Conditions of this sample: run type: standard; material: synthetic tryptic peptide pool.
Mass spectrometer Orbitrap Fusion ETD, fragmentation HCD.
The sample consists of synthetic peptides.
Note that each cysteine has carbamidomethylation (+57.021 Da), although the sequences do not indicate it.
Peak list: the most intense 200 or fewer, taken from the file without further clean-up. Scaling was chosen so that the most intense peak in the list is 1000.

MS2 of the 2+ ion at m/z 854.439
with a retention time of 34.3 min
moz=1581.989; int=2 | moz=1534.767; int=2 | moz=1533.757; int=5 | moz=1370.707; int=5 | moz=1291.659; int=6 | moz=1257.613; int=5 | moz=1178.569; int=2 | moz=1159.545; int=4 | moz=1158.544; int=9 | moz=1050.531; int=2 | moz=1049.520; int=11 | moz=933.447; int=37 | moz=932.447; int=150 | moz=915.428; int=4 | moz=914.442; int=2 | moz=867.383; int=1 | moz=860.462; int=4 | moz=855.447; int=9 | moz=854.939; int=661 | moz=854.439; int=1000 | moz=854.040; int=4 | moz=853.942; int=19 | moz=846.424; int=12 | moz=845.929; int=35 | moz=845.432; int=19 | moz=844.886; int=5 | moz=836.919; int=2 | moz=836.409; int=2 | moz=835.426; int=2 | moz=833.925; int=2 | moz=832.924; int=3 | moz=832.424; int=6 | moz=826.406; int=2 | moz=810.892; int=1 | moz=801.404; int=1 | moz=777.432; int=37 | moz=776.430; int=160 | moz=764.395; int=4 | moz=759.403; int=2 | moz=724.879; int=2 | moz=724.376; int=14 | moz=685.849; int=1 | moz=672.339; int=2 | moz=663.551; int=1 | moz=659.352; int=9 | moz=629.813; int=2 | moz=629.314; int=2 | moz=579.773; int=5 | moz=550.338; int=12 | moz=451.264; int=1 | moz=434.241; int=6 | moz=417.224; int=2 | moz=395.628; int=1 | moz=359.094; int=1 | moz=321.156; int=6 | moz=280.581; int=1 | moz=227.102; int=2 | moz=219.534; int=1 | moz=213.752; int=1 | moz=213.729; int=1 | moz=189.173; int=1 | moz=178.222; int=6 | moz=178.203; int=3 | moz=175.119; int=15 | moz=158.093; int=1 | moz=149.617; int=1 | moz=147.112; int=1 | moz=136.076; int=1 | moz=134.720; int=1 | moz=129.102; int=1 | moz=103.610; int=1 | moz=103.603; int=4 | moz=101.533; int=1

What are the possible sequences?
  YPRLEGTDPEVLYR, probability 0.99

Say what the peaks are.
ion	m/z
y1+	175.119
y3+	451.264
y4+	550.338
y6+	776.430
y9+	1049.520
y10+	1178.569
y11+	1291.659
y12++	724.376
b3+	417.224
b5+	659.352
b8+	932.447
b10+	1158.544
b10++	579.773
b11+	1257.613
b11++	629.314
b12+	1370.707
b12++	685.849
b13+	1533.757
y1-NH3+	158.093
y2-NH3+	321.156
y3-NH3+	434.241
y6-NH3+	759.403
y13-NH3++	764.395
b8-H2O+	914.442
b8-NH3+	915.428
parent-H2O++	845.432
parent-NH3++	845.929
parent++	854.439
int PE	227.102
imm Y	136.076
b11++ iso1	629.813
y12++ iso1	724.879
y6+ iso1	777.432
parent-NH3++ iso1	846.424
parent++ iso1	854.939
parent++ iso2	855.447
b8+ iso1	933.447
y9+ iso1	1050.531
b10+ iso1	1159.545
b13+ iso1	1534.767

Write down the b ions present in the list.
b3, b5, b8, b10, b11, b12 and b13.